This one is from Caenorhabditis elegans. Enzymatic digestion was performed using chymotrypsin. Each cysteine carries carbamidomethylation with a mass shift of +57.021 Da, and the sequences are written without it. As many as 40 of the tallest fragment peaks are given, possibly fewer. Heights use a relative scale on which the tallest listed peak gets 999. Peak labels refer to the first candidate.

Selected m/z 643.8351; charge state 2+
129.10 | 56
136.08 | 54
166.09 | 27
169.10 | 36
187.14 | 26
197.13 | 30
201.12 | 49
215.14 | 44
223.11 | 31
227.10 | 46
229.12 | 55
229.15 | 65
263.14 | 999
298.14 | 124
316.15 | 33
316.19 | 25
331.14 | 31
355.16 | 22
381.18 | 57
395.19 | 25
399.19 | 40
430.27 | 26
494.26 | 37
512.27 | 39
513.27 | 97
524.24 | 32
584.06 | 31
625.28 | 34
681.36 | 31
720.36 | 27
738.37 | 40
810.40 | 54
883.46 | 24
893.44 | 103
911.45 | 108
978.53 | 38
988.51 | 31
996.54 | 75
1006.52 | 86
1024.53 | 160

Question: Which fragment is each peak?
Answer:
166.09,y1 +F
263.14,y2 +P
513.27,b5
681.36,b7 +PA
810.40,b8 +E
911.45,b9 +T
1024.53,b10 +L
893.44,b9-H2O
1006.52,b10-H2O
883.46,a9
996.54,a10
169.10,int. AP
187.14,int. TL-CO
197.13,int. TL-H2O
215.14,int. TL
227.10,int. PE
298.14,int. APE
395.19,int. APEP
399.19,int. PAET
512.27,int. PAETL
524.24,int. PEPAE
625.28,int. PEPAET

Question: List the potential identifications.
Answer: KSAPEPAETLPF (0.99)

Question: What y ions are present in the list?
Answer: y1 and y2.

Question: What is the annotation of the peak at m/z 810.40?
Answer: The identity of the m/z 810.40 peak is b8: the first 8 residues (KSAPEPAE), charge 1+.

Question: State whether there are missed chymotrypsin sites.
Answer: Missed sites: 0.